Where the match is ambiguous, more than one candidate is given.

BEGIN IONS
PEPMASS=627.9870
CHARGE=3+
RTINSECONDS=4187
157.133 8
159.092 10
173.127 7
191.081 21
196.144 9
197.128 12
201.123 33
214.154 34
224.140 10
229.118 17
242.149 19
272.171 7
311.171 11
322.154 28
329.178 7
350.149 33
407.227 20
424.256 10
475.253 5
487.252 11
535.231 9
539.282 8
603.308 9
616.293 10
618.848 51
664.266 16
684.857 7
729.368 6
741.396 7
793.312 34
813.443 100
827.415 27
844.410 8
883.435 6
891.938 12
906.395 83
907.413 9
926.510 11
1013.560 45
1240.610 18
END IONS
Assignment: VEGDLKGPEIDIEGPEGK
Confidence: almost certain
Mods: none | Molecular formula: C81H132N20O31 | Theoretical neutral mass: 1880.9367 Da | Error: +1.3 ppm | Matched intensity: 21% | Neutral mass: 1880.939 Da | Order not fixed by the main ion series: G3-D4, G7-I10, G14-K18
Ion assignments:
- 201.123: a2
- 827.415: y16²⁺
- 1240.610: y12
- 229.118: b2
- 891.938: y17²⁺
- 487.252: y5
- 616.293: y6
- 844.410: y8
- 684.857: y13²⁺
- 741.396: y14²⁺
- 729.368: y7
- 883.435: y17-NH3²⁺
Probable co-eluting peptide: QLSLPLQEAQK/2 at m/z 627.85, with b2 242.149, y4 475.253, y5 603.308, y7 813.443, y9 1013.560

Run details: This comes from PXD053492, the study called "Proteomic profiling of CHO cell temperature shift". The sample derives from Cricetulus griseus. The sample: strain: CHO-K1 (monoclonal antibody producing); material: cells; medium: SFM-II; treatment: temperature shift to 31 °C. The protease used was trypsin. Instrument = Orbitrap Eclipse; fragmentation = HCD.